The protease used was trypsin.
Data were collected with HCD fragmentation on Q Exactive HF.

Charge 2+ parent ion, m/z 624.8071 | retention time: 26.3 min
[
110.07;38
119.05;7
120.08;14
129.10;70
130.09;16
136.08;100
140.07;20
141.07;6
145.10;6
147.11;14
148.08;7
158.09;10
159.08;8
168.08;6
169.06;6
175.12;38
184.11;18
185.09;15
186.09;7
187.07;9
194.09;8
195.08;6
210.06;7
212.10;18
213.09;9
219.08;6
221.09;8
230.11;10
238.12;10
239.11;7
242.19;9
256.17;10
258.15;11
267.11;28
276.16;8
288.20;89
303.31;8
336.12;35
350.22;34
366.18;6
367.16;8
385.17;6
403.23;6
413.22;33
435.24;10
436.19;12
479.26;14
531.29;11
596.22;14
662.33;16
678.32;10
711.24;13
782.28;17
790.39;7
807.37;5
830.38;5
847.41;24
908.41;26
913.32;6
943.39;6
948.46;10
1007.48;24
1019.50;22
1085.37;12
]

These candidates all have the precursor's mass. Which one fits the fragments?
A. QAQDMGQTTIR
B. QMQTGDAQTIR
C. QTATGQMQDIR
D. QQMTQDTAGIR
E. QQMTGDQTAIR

QTATGQMQDIR, choice C. Matched b and y ions per candidate: 2 for A, 2 for B, 10 for C, 2 for D and 2 for E.

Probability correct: 0.99
Peaks accounted for:
- y1-NH3, 158.09
- y1, 175.12
- b2-H2O, 212.10
- b2-NH3, 213.09
- b2, 230.11
- y2, 288.20
- b4-NH3, 385.17
- y3, 403.23
- y4, 531.29
- y5, 662.33
- y6, 790.39
- y7-NH3, 830.38
- y7, 847.41
- b9-H2O, 943.39
- y8, 948.46
- y9, 1019.50